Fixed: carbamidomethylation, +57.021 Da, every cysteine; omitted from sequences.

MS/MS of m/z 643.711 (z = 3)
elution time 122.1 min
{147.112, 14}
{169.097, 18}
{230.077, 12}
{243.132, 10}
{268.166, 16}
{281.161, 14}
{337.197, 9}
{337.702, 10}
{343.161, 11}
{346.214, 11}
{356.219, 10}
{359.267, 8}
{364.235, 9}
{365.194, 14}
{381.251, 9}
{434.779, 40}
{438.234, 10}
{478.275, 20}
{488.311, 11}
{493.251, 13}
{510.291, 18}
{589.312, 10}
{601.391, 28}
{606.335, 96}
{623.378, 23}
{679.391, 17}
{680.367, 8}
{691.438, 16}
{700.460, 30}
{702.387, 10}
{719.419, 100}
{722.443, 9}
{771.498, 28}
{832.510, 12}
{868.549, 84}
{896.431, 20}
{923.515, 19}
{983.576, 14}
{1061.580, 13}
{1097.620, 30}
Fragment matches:
147.112 y1
359.267 y3
488.311 y4
601.391 y5
700.460 y6
771.498 y7
868.549 y8
434.779 y8²⁺
983.576 y9
1097.620 y10
365.194 b4
478.275 b5
606.335 b6
719.419 b7
832.510 b8
1061.580 b10
589.312 b6-NH3
702.387 b7-NH3
337.197 a4
169.097 internal PA
230.077 internal ND
243.132 internal LE
268.166 internal PAV
343.161 internal IND
356.219 internal LEL
381.251 internal PAVL
510.291 internal PAVLE
623.378 internal PAVLEL
Best match: IGHGIQIINDPAVLELVK (confidence 99%)
Formula: C88H149N23O25
Monoisotopic mass: 1928.1095 Da
Matched intensity: 82%
Protein match: adenosine deaminase (add, Q6MHR4)
Organism: Bdellovibrio bacteriovorus
Observed mass: 1928.111 Da
Likely co-fragmented peptide: LLHPFAPFISEEIYQK [z=3] - b3 364.235, y3 438.234, b6 679.391, y7 896.431, b8 923.515

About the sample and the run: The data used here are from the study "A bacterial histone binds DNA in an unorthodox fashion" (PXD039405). Experimental condition: organism: Bdellovibrio bacteriovorus; material: cells; extract: whole cell extract; method: Q Exactive, HCD, 120 min gradient. Digestion enzyme: trypsin. Note that fragmentation was by HCD.